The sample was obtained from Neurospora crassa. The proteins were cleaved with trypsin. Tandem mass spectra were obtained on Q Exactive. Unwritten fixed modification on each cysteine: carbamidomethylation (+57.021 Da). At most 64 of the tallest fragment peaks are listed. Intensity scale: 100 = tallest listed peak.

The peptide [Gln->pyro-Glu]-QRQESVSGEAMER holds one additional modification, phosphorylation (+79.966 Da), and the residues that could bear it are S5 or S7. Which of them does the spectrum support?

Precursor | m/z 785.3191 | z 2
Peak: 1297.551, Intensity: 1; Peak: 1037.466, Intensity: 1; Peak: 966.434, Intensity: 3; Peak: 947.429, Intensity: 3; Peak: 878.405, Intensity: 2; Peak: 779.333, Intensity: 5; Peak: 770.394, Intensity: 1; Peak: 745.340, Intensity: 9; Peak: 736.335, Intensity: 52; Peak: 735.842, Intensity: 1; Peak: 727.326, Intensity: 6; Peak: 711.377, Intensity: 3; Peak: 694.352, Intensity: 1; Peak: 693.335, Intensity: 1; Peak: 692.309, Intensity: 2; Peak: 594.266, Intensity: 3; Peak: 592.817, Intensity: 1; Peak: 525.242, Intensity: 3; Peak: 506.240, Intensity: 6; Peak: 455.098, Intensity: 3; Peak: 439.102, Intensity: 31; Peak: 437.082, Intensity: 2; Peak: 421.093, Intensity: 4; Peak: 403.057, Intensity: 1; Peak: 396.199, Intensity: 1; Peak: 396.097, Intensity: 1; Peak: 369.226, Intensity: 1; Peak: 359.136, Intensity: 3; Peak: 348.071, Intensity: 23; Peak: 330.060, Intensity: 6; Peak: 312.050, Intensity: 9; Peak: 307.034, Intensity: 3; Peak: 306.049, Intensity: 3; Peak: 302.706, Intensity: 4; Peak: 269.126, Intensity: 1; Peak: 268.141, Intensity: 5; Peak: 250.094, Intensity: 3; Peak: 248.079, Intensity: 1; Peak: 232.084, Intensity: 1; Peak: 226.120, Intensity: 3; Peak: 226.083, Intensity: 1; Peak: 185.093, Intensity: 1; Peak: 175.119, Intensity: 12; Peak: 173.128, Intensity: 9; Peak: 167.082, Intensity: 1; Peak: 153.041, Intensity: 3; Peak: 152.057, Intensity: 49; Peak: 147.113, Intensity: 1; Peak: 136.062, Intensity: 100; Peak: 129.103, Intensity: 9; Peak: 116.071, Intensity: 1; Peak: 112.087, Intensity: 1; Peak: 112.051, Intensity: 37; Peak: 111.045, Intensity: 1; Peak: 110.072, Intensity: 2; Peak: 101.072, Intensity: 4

What is seen for y7+ at 779.333 and y8+ at 878.405 fits S5 and does not fit S7. Result: site S5, [Gln->pyro-Glu]-QRQES[Phospho]VSGEAMER.

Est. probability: 99%
Marked peaks: 175.119 = y1+, 506.240 = y4+, 692.309 = y6+, 779.333 = y7+, 878.405 = y8+, 268.141 = b2+, 396.199 = b3+, 525.242 = b4+, 947.429 = y9-H3PO4+, 594.266 = b5-H3PO4+, 693.335 = b6-H3PO4+, 966.434 = b9-H3PO4+, 1037.466 = b10-H3PO4+, 1297.551 = b12-H3PO4+, 736.335 = p-H3PO4++, 101.072 = imm. Q, 112.087 = imm. R-NH3